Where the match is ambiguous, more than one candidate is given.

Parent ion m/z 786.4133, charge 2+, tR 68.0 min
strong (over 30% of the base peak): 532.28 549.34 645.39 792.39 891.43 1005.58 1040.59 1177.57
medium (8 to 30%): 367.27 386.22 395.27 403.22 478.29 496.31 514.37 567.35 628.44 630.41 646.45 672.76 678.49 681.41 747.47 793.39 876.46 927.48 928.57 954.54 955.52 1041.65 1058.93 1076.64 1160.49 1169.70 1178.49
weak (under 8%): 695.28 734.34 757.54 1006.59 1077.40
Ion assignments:
ion	m/z
y3	403.22
y4	532.28
y5	645.39
y6	792.39
y7	891.43
y8	1005.58
y9	1076.64
y10	1177.57
y12^2	695.28
b4	395.27
b5	496.31
b6	567.35
b7	681.41
b9	927.48
b10	1040.59
b11	1169.70
y3-NH3	386.22
b5-H2O	478.29
b6-H2O	549.34
a4	367.27
y5+i	646.45
y6+i	793.39
b9+i	928.57
y8+i	1006.59
b10+i	1041.65
y10+i	1178.49
Proposed peptide: (pyro)-QALVTANVFIENNR, probability 99%
PTMs: cyclisation to pyroglutamate on the N-terminus
Explained intensity: 83%
Bond coverage: 9 of 13
Measured neutral mass: 1570.812 Da
Residues whose order the peaks leave open: Q1-A2, L3-V4, N12-R14

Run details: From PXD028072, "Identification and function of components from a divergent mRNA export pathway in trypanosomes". Material from Trypanosoma cruzi Dm28c was analysed. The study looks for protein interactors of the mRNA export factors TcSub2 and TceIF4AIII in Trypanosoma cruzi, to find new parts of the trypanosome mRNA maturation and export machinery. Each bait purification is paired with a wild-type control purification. Conditions of this sample: strain: Dm28c; genotype: wild type. Cleavage enzyme: trypsin. Spectra were acquired on LTQ Orbitrap XL ETD. The fragment scans are low resolution (about ±0.5 m/z).